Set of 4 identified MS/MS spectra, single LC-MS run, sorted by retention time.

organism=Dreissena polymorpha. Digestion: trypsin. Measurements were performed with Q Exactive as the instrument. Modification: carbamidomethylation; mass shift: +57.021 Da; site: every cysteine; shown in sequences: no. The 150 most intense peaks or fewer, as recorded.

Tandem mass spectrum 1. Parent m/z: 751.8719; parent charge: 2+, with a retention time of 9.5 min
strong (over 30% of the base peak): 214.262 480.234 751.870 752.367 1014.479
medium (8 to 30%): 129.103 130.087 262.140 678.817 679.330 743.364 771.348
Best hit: RHADQYKDQVDK - 90%
Precursor mass error: +1.3 ppm | Share of listed intensity explained: 85%
Explained peaks: [(262.140, "y2"), (480.234, "b4"), (771.348, "b6"), (1014.479, "b8"), (678.817, "b11++"), (129.103, "y1-H2O"), (130.087, "y1-NH3"), (743.364, "precursor-NH3++"), (751.870, "precursor++"), (752.367, "precursor++ 13C")]

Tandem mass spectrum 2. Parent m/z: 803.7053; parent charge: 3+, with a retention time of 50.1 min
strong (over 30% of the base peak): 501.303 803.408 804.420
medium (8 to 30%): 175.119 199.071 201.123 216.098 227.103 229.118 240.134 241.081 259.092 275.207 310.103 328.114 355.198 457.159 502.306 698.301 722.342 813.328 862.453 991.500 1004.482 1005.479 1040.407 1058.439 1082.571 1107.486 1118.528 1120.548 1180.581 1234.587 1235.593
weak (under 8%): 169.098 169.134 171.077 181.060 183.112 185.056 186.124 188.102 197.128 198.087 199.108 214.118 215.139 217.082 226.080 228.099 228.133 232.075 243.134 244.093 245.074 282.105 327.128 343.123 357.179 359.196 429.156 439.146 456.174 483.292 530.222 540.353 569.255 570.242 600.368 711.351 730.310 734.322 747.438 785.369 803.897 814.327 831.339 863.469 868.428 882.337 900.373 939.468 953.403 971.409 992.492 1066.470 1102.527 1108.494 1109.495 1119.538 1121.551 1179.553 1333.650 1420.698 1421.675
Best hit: QSEELEDSASVNEEDFVPEKK - 99%
Precursor mass error: +3.1 ppm | Share of listed intensity explained: 58%
Explained peaks: [(275.207, "y2"), (501.303, "y4"), (600.368, "y5"), (747.438, "y6"), (862.453, "y7"), (991.500, "y8"), (1120.548, "y9"), (1234.587, "y10"), (1333.650, "y11"), (1420.698, "y12"), (216.098, "b2"), (831.339, "b7"), (483.292, "y4-H2O"), (1102.527, "y9-H2O"), (198.087, "b2-H2O"), (199.071, "b2-NH3"), (327.128, "b3-H2O"), (328.114, "b3-NH3"), (456.174, "b4-H2O"), (457.159, "b4-NH3"), (569.255, "b5-H2O"), (570.242, "b5-NH3"), (698.301, "b6-H2O"), (813.328, "b7-H2O"), (900.373, "b8-H2O"), (971.409, "b9-H2O"), (1058.439, "b10-H2O"), (188.102, "a2"), (169.134, "internal-VP-CO"), (186.124, "internal-VN-CO"), (197.128, "internal-VP"), (199.108, "internal-PE-CO"), (214.118, "internal-VN"), (215.139, "internal-EL-CO"), (217.082, "internal-SE"), (226.080, "internal-NE-H2O"), (227.103, "internal-PE"), (241.081, "internal-EE-H2O"), (243.134, "internal-EL"), (244.093, "internal-NE"), (245.074, "internal-ED"), (259.092, "internal-EE"), (355.198, "internal-PEK"), (502.306, "y4 13C"), (814.327, "b7-H2O 13C"), (1121.551, "y9 13C"), (1235.593, "y10 13C")]

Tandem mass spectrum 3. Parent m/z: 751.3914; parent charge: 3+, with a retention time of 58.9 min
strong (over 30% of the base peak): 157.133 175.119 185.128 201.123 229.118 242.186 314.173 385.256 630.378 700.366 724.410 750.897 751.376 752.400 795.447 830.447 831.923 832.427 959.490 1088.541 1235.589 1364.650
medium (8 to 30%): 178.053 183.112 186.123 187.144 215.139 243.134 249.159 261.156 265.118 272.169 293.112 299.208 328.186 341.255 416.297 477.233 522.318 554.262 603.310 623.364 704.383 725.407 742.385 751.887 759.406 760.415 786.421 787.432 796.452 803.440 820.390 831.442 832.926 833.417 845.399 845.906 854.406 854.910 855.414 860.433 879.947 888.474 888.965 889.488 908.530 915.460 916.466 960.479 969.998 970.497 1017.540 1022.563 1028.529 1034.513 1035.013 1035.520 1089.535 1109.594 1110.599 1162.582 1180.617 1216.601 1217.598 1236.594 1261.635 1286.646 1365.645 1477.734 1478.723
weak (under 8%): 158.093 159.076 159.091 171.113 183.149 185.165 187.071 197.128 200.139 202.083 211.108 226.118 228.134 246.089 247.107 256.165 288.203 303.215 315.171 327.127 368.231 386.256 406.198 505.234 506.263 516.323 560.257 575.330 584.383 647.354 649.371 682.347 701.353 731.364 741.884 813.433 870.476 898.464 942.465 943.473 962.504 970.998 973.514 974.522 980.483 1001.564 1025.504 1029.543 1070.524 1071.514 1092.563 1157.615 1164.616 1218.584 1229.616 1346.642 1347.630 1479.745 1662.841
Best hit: ALEYIGKLEFEEAENNVKR - 99%
Precursor mass error: +1.7 ppm | Share of listed intensity explained: 45%
Explained peaks: [(175.119, "y1"), (303.215, "y2"), (516.323, "y4"), (630.378, "y5"), (759.406, "y6"), (830.447, "y7"), (959.490, "y8"), (1088.541, "y9"), (1235.589, "y10"), (1364.650, "y11"), (1477.734, "y12"), (1662.841, "y14"), (831.923, "y14++"), (888.474, "y15++"), (969.998, "y16++"), (1034.513, "y17++"), (185.128, "b2"), (314.173, "b3"), (477.233, "b4"), (1017.540, "b9"), (1164.616, "b10"), (158.093, "y1-NH3"), (385.256, "y3-NH3"), (742.385, "y6-NH3"), (813.433, "y7-NH3"), (942.465, "y8-NH3"), (1070.524, "y9-H2O"), (1071.514, "y9-NH3"), (1218.584, "y10-NH3"), (1346.642, "y11-H2O"), (1347.630, "y11-NH3"), (879.947, "y15-NH3++"), (1025.504, "y17-H2O++"), (157.133, "a2"), (171.113, "internal-IG"), (186.123, "internal-GK"), (215.139, "internal-LE-CO"), (242.186, "internal-KL"), (243.134, "internal-LE"), (265.118, "internal-EY-CO"), (293.112, "internal-EY"), (299.208, "internal-IGK"), (406.198, "internal-LEY"), (386.256, "y3-NH3 13C"), (760.415, "y6 13C"), (832.427, "y14++ 13C"), (832.926, "y14++ 13C2"), (943.473, "y8-NH3 13C"), (970.497, "y16++ 13C"), (970.998, "y16++ 13C2"), (1035.013, "y17++ 13C"), (1035.520, "y17++ 13C2"), (1089.535, "y9 13C"), (1236.594, "y10 13C"), (1365.645, "y11 13C")]

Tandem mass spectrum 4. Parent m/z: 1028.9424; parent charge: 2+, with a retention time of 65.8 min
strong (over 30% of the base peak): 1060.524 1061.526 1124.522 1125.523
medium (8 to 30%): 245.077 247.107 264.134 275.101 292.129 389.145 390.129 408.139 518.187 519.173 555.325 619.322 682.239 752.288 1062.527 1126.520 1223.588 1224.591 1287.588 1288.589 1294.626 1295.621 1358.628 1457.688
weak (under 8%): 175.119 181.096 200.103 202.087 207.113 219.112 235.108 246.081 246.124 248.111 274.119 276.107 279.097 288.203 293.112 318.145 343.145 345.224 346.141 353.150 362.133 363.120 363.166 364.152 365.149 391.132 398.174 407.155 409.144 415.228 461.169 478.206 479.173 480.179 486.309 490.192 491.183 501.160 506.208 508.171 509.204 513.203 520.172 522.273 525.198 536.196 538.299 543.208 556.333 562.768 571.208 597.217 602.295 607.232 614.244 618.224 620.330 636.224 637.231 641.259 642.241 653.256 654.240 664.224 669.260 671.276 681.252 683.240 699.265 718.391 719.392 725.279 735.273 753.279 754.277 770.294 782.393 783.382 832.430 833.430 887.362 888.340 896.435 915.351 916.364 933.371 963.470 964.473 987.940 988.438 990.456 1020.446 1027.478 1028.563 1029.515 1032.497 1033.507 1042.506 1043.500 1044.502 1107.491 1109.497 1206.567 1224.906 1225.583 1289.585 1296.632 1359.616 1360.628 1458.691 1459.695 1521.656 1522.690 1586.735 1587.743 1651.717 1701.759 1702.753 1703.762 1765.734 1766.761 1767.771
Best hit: QYDEYAYPMNYPSM[Oxidation]LR - 99%
Precursor mass error: -0.2 ppm | Share of listed intensity explained: 82%
Explained peaks: [(175.119, "y1"), (288.203, "y2"), (522.273, "y4"), (619.322, "y5"), (782.393, "y6"), (896.435, "y7"), (1124.522, "y9"), (562.768, "y9++"), (1287.588, "y10"), (1358.628, "y11"), (1765.734, "y14"), (292.129, "b2"), (407.155, "b3"), (536.196, "b4"), (699.265, "b5"), (770.294, "b6"), (933.371, "b7"), (555.325, "y5-CH4SO"), (602.295, "y5-NH3"), (718.391, "y6-CH4SO"), (832.430, "y7-CH4SO"), (963.470, "y8-CH4SO"), (1060.524, "y9-CH4SO"), (1107.491, "y9-NH3"), (1223.588, "y10-CH4SO"), (1294.626, "y11-CH4SO"), (1457.688, "y12-CH4SO"), (1586.735, "y13-CH4SO"), (1701.759, "y14-CH4SO"), (274.119, "b2-H2O"), (275.101, "b2-NH3"), (389.145, "b3-H2O"), (390.129, "b3-NH3"), (518.187, "b4-H2O"), (519.173, "b4-NH3"), (681.252, "b5-H2O"), (682.239, "b5-NH3"), (752.288, "b6-H2O"), (753.279, "b6-NH3"), (915.351, "b7-H2O"), (264.134, "a2"), (1020.446, "precursor-NH3++"), (207.113, "internal-YA-CO"), (235.108, "internal-YA"), (245.077, "internal-DE"), (279.097, "internal-YD"), (293.112, "internal-EY"), (343.145, "internal-PMN"), (346.141, "internal-EYA-H2O"), (364.152, "internal-EYA"), (398.174, "internal-YAY"), (408.139, "internal-YDE"), (479.173, "internal-DEYA"), (506.208, "internal-YPMN"), (246.081, "internal-DE 13C"), (276.107, "b2-NH3 13C"), (391.132, "b3-NH3 13C"), (409.144, "internal-YDE 13C"), (480.179, "internal-DEYA 13C"), (520.172, "b4-NH3 13C"), (556.333, "y5-CH4SO 13C"), (620.330, "y5 13C"), (683.240, "b5-NH3 13C"), (719.392, "y6-CH4SO 13C"), (754.277, "b6-NH3 13C"), (833.430, "y7-CH4SO 13C"), (964.473, "y8-CH4SO 13C"), (1061.526, "y9-CH4SO 13C"), (1062.527, "y9-CH4SO 13C2"), (1125.523, "y9 13C"), (1126.520, "y9 13C2"), (1224.591, "y10-CH4SO 13C"), (1288.589, "y10 13C"), (1289.585, "y10 13C2"), (1295.621, "y11-CH4SO 13C"), (1296.632, "y11-CH4SO 13C2"), (1458.691, "y12-CH4SO 13C"), (1459.695, "y12-CH4SO 13C2"), (1587.743, "y13-CH4SO 13C"), (1702.753, "y14-CH4SO 13C"), (1703.762, "y14-CH4SO 13C2")]